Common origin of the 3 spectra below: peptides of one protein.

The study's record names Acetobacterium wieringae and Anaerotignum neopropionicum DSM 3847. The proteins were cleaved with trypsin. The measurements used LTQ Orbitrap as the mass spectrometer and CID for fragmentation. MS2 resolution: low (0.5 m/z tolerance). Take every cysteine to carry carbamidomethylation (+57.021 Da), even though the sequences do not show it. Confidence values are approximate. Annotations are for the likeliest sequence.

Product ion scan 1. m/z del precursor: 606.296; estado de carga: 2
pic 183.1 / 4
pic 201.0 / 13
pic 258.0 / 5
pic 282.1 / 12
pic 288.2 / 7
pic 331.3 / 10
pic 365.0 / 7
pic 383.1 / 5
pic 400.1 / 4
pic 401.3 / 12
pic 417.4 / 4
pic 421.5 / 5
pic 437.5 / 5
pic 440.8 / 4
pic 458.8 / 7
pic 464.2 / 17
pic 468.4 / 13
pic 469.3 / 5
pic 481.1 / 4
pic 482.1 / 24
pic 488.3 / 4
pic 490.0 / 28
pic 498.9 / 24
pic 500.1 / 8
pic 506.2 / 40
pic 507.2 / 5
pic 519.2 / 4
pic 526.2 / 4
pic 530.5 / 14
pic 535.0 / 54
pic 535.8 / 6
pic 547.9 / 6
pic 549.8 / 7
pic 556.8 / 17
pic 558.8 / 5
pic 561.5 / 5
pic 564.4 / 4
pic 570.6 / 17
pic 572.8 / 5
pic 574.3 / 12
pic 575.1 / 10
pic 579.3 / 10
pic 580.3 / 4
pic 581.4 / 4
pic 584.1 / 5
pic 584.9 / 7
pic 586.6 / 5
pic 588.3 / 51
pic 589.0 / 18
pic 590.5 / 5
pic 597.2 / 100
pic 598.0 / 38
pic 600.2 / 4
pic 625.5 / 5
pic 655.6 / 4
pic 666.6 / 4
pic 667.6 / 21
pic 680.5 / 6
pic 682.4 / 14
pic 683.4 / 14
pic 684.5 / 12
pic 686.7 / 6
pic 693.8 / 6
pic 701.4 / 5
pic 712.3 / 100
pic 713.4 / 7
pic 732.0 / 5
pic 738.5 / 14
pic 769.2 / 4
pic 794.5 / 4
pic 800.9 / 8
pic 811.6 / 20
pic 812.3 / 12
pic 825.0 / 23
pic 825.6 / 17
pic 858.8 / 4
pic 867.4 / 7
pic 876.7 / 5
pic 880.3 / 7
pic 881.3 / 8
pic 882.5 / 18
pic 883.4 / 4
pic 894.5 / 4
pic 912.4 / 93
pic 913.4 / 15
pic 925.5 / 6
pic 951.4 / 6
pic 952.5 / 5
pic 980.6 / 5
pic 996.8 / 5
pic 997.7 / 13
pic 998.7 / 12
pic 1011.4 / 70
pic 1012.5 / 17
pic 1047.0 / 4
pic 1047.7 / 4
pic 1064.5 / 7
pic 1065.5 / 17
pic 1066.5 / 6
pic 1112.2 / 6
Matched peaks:
y4	482.1
y6 +DD	712.3
y8 +SI	912.4
y9 +V	1011.4
y9++	506.2
y10++ +T	556.8
b2 +VT	201.0
b10	1065.5
y4-H2O	464.2
b2-H2O	183.1
b3-H2O	282.1
y6 13C	713.4
y8 13C	913.4
y9 13C	1012.5
b10 13C	1066.5
Top hit: VTVSIDDM(+15.99)STK
Chance of being right: 99%

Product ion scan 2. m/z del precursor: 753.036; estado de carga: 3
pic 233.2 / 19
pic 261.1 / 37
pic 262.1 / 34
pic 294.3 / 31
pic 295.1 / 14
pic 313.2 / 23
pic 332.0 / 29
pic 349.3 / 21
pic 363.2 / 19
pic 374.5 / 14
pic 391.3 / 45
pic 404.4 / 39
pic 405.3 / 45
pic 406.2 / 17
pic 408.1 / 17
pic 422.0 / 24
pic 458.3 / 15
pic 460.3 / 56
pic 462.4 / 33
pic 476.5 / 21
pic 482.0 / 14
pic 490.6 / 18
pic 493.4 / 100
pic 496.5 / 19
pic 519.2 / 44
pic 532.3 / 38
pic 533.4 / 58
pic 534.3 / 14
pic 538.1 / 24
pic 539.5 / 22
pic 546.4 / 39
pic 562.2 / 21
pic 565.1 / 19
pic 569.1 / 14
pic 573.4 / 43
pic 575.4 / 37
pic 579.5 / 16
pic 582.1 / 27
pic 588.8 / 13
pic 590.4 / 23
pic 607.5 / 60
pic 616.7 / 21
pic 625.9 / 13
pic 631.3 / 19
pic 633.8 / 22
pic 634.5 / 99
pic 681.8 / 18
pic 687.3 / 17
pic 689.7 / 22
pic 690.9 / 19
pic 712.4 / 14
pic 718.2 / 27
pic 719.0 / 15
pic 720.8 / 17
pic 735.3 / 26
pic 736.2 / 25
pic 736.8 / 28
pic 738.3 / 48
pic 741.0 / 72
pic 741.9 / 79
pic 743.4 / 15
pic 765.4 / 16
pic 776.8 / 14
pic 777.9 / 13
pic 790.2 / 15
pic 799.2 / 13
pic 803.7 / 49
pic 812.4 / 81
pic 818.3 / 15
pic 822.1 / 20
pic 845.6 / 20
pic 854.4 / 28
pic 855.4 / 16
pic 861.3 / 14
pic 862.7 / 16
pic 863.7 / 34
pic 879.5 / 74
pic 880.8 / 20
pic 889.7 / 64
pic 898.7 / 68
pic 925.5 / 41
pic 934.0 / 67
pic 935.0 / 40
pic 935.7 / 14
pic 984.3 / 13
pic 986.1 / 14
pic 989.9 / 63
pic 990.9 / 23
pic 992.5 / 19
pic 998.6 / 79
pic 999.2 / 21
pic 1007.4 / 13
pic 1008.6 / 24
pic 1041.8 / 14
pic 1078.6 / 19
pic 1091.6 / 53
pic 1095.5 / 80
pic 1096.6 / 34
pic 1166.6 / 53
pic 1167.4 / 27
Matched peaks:
y3 +ESR	391.3
y4 +A	462.4
y5 +A	533.4
y6 +T	634.5
y7 +M	765.4
y8 +N	879.5
y9 +E	1008.6
y10 +S	1095.5
y11 +A	1166.6
y12++ +V	633.8
b8	935.7
b9 +G	992.5
b10 +V	1091.6
b10++	546.4
b11++ +A	582.1
b15++	812.4
b17++ +TA	898.7
b18++ +A	934.0
b19++ +E	998.6
y5 13C	534.3
y10 13C	1096.6
Top hit: LEHTINNLGVASENMTAAESR
Chance of being right: 99%

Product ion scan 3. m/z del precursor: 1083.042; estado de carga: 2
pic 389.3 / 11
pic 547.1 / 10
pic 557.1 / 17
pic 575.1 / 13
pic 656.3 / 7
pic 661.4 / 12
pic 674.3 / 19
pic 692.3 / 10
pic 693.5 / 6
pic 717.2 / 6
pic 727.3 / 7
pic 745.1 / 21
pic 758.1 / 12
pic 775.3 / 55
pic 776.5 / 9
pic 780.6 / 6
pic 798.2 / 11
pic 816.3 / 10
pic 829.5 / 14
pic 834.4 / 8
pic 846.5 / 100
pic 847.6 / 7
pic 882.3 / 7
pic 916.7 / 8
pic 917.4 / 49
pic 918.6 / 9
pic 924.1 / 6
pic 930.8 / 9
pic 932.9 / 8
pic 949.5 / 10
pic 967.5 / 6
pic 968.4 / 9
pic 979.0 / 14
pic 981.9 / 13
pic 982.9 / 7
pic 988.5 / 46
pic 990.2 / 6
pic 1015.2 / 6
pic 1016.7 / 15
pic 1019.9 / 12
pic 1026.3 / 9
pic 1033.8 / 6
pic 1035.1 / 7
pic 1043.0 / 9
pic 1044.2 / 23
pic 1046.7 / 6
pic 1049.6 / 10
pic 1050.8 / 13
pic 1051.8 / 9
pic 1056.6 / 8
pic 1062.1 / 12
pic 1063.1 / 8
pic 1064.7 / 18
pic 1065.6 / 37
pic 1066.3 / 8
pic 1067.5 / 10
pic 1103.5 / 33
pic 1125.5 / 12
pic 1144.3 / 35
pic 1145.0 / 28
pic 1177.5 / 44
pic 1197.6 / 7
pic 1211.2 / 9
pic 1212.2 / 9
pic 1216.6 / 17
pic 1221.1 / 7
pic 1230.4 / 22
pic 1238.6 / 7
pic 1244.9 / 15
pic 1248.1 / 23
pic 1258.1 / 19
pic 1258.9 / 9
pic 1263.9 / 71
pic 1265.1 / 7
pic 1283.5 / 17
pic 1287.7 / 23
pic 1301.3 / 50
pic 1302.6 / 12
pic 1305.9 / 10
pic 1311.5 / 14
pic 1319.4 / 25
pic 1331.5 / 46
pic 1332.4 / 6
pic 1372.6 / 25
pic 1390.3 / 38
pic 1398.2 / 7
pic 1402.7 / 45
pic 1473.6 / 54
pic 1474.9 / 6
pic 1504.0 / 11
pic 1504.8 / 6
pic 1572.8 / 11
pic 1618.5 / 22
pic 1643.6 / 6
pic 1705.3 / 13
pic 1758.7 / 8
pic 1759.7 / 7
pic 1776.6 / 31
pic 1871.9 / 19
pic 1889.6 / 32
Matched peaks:
y3 +LEK	389.3
y5 +SA	547.1
y6 +N	661.4
y7 +N	775.3
y8 +A	846.5
y9 +A	917.4
y10 +A	988.5
y11 +D	1103.5
y12 +L	1216.6
y13 +D	1331.5
y14 +A	1402.7
y15 +A	1473.6
y16 +V	1572.8
y17 +A	1643.6
y20++ +SFT	990.2
b7	692.3
b9 +AA	834.4
b10 +D	949.5
b12 +LD	1177.5
b14 +AA	1319.4
b17 +ANN	1618.5
b19 +SA	1776.6
b20 +L	1889.6
b6-H2O	575.1
b7-H2O	674.3
b9-H2O	816.3
b13-H2O	1230.4
b15-H2O	1372.6
b19-H2O	1758.7
b20-H2O	1871.9
y7 13C	776.5
y8 13C	847.6
y13 13C	1332.4
Top hit: SVSFTAVAADLDAAANNSALEK
Chance of being right: 99%

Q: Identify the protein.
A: Flagellin (hag, A0A136WFM5, Anaerotignum neopropionicum).

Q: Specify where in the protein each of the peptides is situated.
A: SVSFTAVAADLDAAANNSALEK (208-229), VTVSIDDMSTK (408-418), LEHTINNLGVASENMTAAESR (461-481).

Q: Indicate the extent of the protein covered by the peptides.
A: 54 out of 523 residues (10%).